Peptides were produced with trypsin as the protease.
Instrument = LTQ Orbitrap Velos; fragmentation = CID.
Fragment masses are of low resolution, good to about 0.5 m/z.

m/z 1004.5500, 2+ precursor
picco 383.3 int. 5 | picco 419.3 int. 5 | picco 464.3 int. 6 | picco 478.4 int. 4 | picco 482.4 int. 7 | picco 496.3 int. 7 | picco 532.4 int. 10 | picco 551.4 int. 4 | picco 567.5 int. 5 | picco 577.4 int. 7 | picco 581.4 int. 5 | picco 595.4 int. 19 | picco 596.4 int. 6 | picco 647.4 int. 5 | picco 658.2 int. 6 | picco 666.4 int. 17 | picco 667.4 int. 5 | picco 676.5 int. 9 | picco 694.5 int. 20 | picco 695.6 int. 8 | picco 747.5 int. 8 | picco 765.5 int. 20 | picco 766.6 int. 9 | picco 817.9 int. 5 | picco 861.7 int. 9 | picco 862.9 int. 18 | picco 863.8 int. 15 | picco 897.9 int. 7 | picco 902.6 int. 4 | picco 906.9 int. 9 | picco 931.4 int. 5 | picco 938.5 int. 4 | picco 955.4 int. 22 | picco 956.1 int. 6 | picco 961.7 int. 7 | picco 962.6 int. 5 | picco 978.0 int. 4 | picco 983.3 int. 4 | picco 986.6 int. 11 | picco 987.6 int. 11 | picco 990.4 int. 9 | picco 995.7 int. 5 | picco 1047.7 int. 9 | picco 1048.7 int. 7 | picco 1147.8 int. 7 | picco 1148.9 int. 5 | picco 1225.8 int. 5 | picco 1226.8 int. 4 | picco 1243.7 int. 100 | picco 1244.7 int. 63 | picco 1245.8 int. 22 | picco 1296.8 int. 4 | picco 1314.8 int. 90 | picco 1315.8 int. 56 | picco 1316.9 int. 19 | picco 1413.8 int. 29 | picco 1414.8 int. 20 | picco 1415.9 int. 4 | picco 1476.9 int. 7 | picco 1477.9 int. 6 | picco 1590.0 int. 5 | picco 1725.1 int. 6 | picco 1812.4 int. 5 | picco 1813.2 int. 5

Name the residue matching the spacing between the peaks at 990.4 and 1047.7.
The gap is 57.3, which matches glycine (G), residue mass 57.0.

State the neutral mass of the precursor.
Computed: 2007.085 Da. Method: (m/z − 1.00728) × 2.

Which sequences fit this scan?
VPSPTLVAPVGETLDISGQK
Conf.: confident, 99%

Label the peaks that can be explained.
mz,ion
1243.7,y12
1314.8,y13
1244.7,y12+i
1315.8,y13+i
1413.8,y14
955.4,y19²⁺
694.5,b7
765.5,b8
1414.8,y14+i
595.4,b6
862.9,y17²⁺
666.4,a7
532.4,y5
766.6,b8+i
1047.7,y10
676.5,b7-H2O
990.4,y9
906.9,y18²⁺
695.6,b7+i
747.5,b8-H2O
577.4,b6-H2O
1048.7,y10+i
482.4,b5
961.7,b10
1476.9,b15
1147.8,b12
1725.1,y17
596.4,b6+i
1477.9,b15+i
464.3,b5-H2O
995.7,precursor-H2O²⁺
1225.8,y12-H2O
962.6,b10+i
419.3,y4
1590.0,b16
1148.9,b12+i
567.5,a6
647.4,y6
1226.8,y12-H2O+i
1296.8,y13-H2O